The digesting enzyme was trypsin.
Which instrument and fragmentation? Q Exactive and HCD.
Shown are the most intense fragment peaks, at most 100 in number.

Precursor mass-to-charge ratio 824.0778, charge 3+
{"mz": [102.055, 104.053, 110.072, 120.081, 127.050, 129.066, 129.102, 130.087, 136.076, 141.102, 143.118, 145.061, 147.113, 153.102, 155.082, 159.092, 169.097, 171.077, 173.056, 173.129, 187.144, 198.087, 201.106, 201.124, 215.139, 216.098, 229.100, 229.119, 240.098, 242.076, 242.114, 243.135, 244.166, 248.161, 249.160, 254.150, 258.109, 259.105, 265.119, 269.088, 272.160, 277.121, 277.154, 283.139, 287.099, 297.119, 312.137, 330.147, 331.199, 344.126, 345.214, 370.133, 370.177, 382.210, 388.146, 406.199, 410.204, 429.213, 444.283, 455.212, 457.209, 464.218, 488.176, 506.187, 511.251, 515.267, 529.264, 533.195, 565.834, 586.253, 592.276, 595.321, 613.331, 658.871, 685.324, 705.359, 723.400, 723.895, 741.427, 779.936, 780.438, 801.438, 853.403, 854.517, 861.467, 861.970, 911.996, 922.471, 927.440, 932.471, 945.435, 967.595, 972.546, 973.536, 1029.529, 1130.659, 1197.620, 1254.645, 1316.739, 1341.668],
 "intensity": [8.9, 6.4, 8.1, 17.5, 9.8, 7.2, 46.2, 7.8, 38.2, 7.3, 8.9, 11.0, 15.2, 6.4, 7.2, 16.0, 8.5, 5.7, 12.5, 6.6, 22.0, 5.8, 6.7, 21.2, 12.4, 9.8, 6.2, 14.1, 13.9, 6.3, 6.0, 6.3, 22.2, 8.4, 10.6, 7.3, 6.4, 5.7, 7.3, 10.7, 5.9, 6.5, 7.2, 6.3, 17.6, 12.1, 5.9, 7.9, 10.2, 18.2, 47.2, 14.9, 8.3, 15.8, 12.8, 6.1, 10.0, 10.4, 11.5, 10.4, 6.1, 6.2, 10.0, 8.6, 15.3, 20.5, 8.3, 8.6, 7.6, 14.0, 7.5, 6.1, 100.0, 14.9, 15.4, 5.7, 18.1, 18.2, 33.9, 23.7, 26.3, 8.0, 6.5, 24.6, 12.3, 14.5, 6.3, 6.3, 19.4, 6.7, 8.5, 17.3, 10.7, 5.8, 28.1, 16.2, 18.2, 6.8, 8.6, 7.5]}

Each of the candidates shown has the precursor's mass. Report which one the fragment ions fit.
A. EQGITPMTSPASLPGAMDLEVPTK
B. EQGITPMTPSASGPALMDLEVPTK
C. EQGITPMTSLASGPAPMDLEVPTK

Candidate C. For the b and y ions, the match counts are 9 for A, 8 for B and 14 for C.

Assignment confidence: 99%
Fragment ions: 345.21 [y3]; 129.10 [y1-H2O]; 1029.53 [y9]; 515.27 [y9++]; 344.13 [int(PMD)]; 1197.62 [y11]; 685.32 [int(PMDLEV)]; 511.25 [b5-H2O]; 147.11 [y1]; 586.25 [int(PMDLE)]; 240.10 [b2-H2O]; 297.12 [b3-H2O]; 444.28 [y4]; 410.20 [b4-H2O]; 216.10 [int(ASG)]; 102.06 [a1]; 945.44 [b9]; 248.16 [y2]; 529.26 [b5]; 801.44 [y7]; 330.15 [int(TPM)]; 130.09 [y1-NH3]; 1341.67 [y13]; 254.15 [int(GIT-H2O)]; 1254.65 [y12]; 932.47 [y8]; 104.05 [imm(M)]; 258.11 [b2]; 457.21 [int(PMDL)]; 242.11 [int(SGP)]; 312.14 [int(TPM-H2O)]; 272.16 [int(GIT)]; 198.09 [int(ASG-H2O)]